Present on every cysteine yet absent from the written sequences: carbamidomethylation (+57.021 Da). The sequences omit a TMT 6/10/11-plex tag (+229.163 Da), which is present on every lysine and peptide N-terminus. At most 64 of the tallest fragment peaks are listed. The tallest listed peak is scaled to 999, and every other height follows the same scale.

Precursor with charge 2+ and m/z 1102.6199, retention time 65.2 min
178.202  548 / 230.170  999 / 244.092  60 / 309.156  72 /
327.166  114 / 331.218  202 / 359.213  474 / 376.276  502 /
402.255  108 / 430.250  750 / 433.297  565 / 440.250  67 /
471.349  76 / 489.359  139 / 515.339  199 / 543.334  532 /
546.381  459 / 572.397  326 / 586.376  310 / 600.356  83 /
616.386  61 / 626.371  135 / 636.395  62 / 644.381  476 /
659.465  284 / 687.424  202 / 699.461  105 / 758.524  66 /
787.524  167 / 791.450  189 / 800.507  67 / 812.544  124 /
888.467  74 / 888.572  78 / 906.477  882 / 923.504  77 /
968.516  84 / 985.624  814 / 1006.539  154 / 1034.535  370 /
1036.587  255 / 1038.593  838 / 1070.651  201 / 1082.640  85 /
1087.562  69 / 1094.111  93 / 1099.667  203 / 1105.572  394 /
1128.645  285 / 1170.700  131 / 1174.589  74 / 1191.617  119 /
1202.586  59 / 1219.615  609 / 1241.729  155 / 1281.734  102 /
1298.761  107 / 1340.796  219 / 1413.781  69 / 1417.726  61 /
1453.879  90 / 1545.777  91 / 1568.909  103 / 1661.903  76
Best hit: EALTFDQANPTQILGK (confidence 99%)
Modifications: only the fixed ones | Monoisotopic mass: 2203.2254 Da | Error: -0.1 ppm | From protein: Phospholipase A-2-activating protein (Plaa, P27612) | Protein positions: 539-554 | Taxon: Mus musculus | Precursor neutral mass: 2203.225 Da
Matched peaks: tag ion 230.170, internal-DQ 244.092, internal-PTQ-H2O 309.156, internal-PTQ 327.166, a1 331.218, b1 359.213, y1 376.276, a2 402.255, b2 430.250, y2 433.297, internal-PTQI 440.250, a3 515.339, b3 543.334, y3 546.381, a4 616.386, b4-H2O 626.371, b4 644.381, y4 659.465, y5 787.524, b5 791.450, b6-H2O 888.467, y6 888.572, b6 906.477, y7 985.624, a7 1006.539, b7 1034.535, y8-NH3 1082.640, b8-H2O 1087.562, prec-NH3(2+) 1094.111, y8 1099.667, b8 1105.572, y9 1170.700, a9 1191.617, b9-NH3 1202.586, b9 1219.615, y10-NH3 1281.734, y10 1298.761, y11 1413.781, b11 1417.726, b12 1545.777, y13 1661.903

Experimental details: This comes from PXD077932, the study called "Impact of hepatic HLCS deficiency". Organism: Mus musculus. Sample conditions: run type: fraction series; material: liver; genotype: Hlcs floxed; time: 24 h fasted; tmt mix: eGFP-injected control and iCre-injected Hlcs liver knockout; fraction: 7. The proteins had been digested by trypsin. The instrument was Orbitrap Fusion Lumos, and the fragmentation method was HCD.